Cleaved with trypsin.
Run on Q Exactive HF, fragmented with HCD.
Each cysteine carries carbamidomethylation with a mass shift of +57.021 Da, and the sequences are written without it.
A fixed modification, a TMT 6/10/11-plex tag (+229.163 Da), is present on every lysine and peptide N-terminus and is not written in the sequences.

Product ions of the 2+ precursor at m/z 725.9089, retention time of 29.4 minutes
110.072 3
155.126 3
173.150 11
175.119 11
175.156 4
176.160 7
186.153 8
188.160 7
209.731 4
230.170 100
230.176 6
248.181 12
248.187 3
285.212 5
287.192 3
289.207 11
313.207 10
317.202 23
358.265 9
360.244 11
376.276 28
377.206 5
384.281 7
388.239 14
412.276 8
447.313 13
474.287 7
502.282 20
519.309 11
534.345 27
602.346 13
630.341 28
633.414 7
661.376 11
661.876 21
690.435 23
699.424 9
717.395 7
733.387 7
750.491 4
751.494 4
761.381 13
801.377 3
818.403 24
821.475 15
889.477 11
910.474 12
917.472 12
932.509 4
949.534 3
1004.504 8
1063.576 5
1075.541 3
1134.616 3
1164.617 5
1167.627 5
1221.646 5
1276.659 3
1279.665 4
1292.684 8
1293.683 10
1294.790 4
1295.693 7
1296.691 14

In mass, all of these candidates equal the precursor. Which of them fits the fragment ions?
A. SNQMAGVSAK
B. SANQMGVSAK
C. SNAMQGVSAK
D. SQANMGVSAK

Selected: B, SANQMGVSAK.

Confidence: 99%
Assigned peaks: 230.17 intact tag, 376.28 y1, 630.34 b4, 534.35 y3, 818.40 b6, 317.20 b1, 690.44 y5, 502.28 b3, 821.48 y6, 388.24 b2, 602.35 a4, 761.38 b5, 447.31 y2, 917.47 b7, 360.24 a2, 289.21 a1, 889.48 a7, 358.27 y1-H2O, 1004.50 b8, 717.40 parent-NH3 2+, 633.41 y4, 733.39 a5, 474.29 a3, 1063.58 y8, 932.51 y7-NH3, 801.38 b6-NH3, 949.53 y7, 1134.62 y9, 1075.54 b9